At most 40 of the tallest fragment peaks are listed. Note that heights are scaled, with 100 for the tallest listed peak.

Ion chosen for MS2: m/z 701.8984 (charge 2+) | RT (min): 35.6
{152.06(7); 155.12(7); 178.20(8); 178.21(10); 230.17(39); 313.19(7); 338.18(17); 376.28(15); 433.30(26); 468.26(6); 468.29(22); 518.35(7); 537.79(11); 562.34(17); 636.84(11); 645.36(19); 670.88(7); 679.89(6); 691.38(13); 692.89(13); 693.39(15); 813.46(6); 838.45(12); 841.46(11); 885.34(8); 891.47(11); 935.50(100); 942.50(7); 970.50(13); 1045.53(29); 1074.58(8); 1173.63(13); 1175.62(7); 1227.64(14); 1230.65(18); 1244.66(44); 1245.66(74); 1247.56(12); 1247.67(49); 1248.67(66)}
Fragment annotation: 376.28 [y1 +K[+229.1629]] | 433.30 [y2 +G] | 562.34 [y3 +E] | 691.38 [y4 +E] | 838.45 [y5 +F] | 935.50 [y6 +P] | 468.26 [y6(2+)] | 645.36 [y9(2+) +PTR] | 468.29 [b4] | 841.46 [b7 +PFE] | 970.50 [b8 +E] | 1074.58 [y7-NH3] | 537.79 [y7-NH3(2+)] | 1175.62 [y8-NH3] | 636.84 [y9-NH3(2+)] | 813.46 [a7] | 942.50 [a8] | 692.89 [p-H2O(2+)] | 693.39 [p-NH3(2+)] | 230.17 [intact tag]
Best candidate: IPTRPFEEGK[+229.1629] 99%
Chemical formula: C61[13C]4H104N15[15N]O18 | Backbone bonds with an ion: 7 of 9 | Species: Mus musculus | Precursor neutral mass: 1401.782 Da | Residues whose order the peaks leave open: P2-R4

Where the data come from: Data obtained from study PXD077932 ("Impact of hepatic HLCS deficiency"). Sample source (organism): Mus musculus. Digestion was done with trypsin. Spectra were recorded on Orbitrap Fusion Lumos using HCD fragmentation.